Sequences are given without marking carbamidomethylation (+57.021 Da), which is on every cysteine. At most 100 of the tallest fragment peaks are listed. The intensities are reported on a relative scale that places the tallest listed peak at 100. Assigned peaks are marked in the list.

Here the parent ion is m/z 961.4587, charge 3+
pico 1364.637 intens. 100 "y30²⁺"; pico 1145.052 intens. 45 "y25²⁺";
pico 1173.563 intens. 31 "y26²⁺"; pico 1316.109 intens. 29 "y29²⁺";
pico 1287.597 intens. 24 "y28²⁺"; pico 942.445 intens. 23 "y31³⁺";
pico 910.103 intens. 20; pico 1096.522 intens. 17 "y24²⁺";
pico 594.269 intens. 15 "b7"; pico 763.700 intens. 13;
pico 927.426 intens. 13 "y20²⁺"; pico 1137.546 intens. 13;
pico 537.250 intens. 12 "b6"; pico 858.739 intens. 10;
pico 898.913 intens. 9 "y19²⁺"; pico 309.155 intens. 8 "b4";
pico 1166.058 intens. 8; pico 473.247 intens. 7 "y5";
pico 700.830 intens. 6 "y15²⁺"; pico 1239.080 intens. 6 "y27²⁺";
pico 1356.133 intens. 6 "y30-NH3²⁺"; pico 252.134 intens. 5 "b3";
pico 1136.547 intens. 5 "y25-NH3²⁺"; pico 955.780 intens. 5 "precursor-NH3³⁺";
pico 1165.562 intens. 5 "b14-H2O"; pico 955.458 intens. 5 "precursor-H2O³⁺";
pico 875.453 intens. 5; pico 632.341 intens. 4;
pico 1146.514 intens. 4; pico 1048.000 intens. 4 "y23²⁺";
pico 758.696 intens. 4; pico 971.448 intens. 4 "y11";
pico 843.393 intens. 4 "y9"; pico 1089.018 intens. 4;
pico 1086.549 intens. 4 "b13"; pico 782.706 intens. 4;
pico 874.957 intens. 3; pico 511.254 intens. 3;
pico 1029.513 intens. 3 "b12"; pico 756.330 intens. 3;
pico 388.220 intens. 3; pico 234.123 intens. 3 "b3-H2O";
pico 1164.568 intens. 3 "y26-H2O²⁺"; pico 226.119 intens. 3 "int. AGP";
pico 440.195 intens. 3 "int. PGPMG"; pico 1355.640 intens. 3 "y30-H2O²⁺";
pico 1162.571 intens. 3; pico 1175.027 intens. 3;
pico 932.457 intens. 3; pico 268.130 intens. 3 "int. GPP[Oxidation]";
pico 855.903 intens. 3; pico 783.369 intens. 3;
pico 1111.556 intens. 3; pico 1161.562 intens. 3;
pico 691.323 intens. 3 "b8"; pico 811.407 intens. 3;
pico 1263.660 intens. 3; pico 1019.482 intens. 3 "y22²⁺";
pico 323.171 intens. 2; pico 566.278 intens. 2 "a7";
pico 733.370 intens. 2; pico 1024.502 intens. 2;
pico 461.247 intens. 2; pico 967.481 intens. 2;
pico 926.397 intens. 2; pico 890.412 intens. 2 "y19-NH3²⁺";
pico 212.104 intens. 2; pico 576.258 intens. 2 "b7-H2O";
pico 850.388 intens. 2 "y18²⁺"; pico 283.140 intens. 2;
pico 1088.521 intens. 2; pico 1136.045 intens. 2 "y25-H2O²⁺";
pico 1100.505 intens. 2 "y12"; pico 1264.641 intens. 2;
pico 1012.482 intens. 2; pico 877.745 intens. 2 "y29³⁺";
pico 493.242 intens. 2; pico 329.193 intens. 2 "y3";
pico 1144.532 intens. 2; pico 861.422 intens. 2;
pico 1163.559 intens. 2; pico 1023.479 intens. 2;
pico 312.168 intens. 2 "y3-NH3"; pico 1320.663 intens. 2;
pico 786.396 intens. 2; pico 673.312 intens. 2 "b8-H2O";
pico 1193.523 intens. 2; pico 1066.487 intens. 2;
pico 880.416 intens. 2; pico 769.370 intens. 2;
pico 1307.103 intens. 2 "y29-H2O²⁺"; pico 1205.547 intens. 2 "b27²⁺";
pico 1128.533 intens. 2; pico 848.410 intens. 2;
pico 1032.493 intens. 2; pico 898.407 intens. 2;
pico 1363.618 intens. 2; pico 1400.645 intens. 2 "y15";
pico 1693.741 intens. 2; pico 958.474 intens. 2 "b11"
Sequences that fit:
- GPPGPMGPPGLAGPP[Oxidation]GESGREGAP[Oxidation]GAEGSPGR (70%)
Measured neutral mass: 2881.354 Da

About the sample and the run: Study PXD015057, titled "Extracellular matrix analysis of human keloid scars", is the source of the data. The sample material stems from Homo sapiens. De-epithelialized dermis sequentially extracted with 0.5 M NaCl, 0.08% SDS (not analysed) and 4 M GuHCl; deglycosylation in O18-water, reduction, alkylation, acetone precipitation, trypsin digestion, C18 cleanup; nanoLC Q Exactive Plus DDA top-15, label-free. Experimental condition: material: dermis (de-epithelialized skin); extract: 4 M guanidine hydrochloride (integral ECM fraction). Enzymatic digestion was performed using trypsin.